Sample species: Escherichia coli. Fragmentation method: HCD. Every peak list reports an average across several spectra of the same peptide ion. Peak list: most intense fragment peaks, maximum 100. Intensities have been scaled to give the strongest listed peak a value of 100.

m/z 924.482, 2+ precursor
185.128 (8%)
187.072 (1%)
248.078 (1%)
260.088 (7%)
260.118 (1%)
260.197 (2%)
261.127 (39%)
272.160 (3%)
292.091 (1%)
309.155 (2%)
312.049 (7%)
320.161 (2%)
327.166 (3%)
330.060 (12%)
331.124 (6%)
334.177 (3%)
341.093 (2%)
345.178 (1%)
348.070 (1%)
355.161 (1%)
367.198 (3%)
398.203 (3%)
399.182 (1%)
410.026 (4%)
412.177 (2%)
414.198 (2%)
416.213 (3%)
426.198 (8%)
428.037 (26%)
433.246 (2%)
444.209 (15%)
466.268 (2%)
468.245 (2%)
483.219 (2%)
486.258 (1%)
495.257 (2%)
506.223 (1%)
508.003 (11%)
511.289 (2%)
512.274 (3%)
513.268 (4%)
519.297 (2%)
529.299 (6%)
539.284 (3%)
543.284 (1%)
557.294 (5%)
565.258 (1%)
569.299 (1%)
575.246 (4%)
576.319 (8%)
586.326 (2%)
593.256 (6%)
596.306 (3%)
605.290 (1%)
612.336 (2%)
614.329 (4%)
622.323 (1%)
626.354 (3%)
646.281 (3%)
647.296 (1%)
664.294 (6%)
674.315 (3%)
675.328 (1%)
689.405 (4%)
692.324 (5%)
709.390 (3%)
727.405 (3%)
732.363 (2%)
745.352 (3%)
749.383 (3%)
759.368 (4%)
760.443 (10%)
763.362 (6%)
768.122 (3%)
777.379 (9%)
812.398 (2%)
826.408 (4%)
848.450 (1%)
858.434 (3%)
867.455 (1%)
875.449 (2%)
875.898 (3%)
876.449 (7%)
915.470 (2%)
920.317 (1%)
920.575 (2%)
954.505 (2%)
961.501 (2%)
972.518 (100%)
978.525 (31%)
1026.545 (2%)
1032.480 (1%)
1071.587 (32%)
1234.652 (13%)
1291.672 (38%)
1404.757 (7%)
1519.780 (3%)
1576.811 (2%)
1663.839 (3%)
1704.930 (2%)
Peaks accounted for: 185.128 [b2+]; 187.072 [internal-DA]; 260.088 [internal-SGD]; 260.197 [y2+]; 272.160 [b3+]; 320.161 [internal-GYV]; 331.124 [internal-ASGD]; 334.177 [internal-LGY]; 416.213 [a5+]; 426.198 [b5-H2O+]; 433.246 [internal-LGYV]; 444.209 [b5+]; 519.297 [y4+]; 529.299 [a6+]; 539.284 [b6-H2O+]; 557.294 [b6+]; 576.319 [y5+]; 596.306 [b7-H2O+]; 689.405 [y6+]; 749.383 [a8+]; 759.368 [b8-H2O+]; 760.443 [y7+]; 777.379 [b8+]; 848.450 [a9+]; 858.434 [b9-H2O+]; 876.449 [b9+]; 915.470 [p-H2O++]; 954.505 [y9-H2O+]; 972.518 [y9+]; 1071.587 [y10+]; 1234.652 [y11+]; 1291.672 [y12+]; 1404.757 [y13+]; 1519.780 [y14+]; 1576.811 [y15+]; 1663.839 [y16+]
Rank 1: IASGDLGYVPDALGC[Carbamidomethyl]VLK (almost certain)
Mods: carbamidomethylation on C15
Theoretical neutral mass: 1846.9499 Da
Bonds covered: 13 of 17
Protein match: UPF0253 protein YaeP (yaeP, P0A8K5)
Location: 15-32
Taxon: Escherichia coli
Order taken from the database: I1-A2, P10-D11, C15-V16, L17-K18